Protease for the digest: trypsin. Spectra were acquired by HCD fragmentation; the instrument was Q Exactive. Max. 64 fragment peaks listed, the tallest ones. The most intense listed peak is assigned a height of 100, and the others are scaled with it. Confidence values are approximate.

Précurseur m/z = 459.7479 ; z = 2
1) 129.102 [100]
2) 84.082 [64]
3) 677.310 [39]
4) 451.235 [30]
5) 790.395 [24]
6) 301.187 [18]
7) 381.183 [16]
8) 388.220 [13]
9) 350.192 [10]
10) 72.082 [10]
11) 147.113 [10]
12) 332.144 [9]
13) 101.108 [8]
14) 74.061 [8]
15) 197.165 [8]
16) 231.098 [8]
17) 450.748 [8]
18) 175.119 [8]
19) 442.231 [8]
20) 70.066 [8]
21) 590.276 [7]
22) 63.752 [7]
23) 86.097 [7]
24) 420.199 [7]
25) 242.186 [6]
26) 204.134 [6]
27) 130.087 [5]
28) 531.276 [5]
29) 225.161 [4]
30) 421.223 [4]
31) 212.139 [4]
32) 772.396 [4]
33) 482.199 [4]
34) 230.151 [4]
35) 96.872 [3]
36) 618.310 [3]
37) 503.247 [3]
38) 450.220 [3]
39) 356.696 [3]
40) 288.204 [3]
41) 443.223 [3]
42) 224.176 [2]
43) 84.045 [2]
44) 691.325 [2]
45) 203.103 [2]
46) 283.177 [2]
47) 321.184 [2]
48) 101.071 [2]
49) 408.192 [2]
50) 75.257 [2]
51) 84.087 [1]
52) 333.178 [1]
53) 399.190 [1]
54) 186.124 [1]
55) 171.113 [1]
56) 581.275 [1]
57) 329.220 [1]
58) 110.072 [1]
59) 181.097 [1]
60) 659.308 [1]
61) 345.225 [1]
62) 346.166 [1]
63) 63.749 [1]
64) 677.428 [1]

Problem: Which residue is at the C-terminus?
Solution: Lysine, symbol K.

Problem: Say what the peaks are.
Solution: y(1) = 147.113, y(2) = 204.134, y(3) = 301.187, y(4) = 388.220, y(5) = 503.247, y(6) = 590.276, y(7) = 677.310, y(8) = 790.395, b(2) = 242.186, b(3) = 329.220, b(5) = 531.276, b(6) = 618.310, y(1)-18 = 129.102, y(1)-17 = 130.087, y(2)-18 = 186.124, y(3)-18 = 283.177, b(2)-18 = 224.176, b(2)-17 = 225.161, a(1) = 101.108, prec-18^2 = 450.748, prec-17^2 = 451.235, immonium P = 70.066, immonium K-17 = 84.082, immonium L/I = 86.097

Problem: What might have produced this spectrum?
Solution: KLSSDSPGK
ID confidence: 99%